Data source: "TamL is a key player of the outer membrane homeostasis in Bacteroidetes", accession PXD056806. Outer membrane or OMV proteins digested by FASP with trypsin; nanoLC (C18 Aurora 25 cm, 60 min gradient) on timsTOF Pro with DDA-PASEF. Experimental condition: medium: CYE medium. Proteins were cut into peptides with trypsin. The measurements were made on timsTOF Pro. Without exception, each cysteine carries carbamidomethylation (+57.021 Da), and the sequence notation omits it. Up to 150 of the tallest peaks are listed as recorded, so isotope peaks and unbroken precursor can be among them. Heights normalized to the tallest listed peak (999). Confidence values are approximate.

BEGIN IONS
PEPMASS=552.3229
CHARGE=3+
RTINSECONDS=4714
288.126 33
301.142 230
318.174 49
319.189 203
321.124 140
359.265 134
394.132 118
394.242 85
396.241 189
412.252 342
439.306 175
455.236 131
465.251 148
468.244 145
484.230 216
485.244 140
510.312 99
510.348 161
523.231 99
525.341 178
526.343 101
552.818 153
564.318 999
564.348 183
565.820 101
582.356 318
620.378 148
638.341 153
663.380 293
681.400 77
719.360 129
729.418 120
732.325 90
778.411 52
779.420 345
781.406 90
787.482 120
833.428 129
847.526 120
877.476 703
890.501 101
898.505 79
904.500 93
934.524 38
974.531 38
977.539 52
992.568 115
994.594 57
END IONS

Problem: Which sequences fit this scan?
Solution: VAQIIGPVVDVVFNGK
Posterior probability: 99%

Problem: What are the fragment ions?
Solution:
318.174	y3
394.242	b4-18
412.252	b4
465.251	y4
525.341	b5
526.343	b5+i
564.318	y5
564.348	b6-18
565.820	y11^2
582.356	b6
663.380	y6
778.411	y7
877.476	y8
992.568	b10

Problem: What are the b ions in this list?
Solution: b4, b5, b6 and b10.

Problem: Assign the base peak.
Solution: For m/z 564.318, the assignment is y5: the last 5 residues (VFNGK), charge 1+.

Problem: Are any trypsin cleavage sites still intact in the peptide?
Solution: Zero missed sites.

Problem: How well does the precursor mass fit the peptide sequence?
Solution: The error is +0.9 ppm, given a calculated m/z of 552.3224.